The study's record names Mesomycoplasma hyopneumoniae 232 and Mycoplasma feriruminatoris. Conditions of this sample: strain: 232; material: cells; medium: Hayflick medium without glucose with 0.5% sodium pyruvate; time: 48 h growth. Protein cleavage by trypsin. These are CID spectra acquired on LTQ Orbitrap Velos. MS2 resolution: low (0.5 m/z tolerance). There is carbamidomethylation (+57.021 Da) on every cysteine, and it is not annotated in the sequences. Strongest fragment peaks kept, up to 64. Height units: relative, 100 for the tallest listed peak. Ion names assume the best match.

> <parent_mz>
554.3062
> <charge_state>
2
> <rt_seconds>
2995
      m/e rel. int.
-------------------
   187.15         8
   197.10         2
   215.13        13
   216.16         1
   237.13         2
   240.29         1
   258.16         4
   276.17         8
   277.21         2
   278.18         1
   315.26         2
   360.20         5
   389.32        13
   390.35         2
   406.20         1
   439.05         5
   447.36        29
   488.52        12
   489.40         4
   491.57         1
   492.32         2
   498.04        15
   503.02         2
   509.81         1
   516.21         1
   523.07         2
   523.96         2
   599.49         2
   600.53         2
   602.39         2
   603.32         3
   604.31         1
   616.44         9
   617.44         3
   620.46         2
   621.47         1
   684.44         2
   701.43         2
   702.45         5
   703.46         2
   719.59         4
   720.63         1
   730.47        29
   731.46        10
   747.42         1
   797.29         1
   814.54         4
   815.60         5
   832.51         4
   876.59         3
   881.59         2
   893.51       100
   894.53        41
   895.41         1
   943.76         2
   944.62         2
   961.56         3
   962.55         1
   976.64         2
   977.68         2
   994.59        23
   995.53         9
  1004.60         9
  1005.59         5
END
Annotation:
276.17  y2
389.32  y3
488.52  y4
616.44  y5
730.47  y6
893.51  y7
447.36  y7(2+)
994.59  y8
498.04  y8(2+)
215.13  b2
832.51  b7
961.56  b8
258.16  y2-H2O
876.59  y7-NH3
976.64  y8-H2O
360.20  b3-H2O
603.32  b5-NH3
701.43  b6-H2O
702.45  b6-NH3
814.54  b7-H2O
815.60  b7-NH3
944.62  b8-NH3
187.15  a2
390.35  y3 isotope
489.40  y4 isotope
604.31  b5-NH3 isotope
617.44  y5 isotope
703.46  b6-NH3 isotope
731.46  y6 isotope
894.53  y7 isotope
962.55  b8 isotope
977.68  y8-H2O isotope
995.53  y8 isotope
Candidate peptides: {"ITYNQVIEK": "very strong"}
Mods: none; Monoisotopic mass: 1106.5972 Da; Precursor error: +0.6 ppm; Protein match: Uridylate kinase (pyrH, Q600A4); Stretches of unproven order: none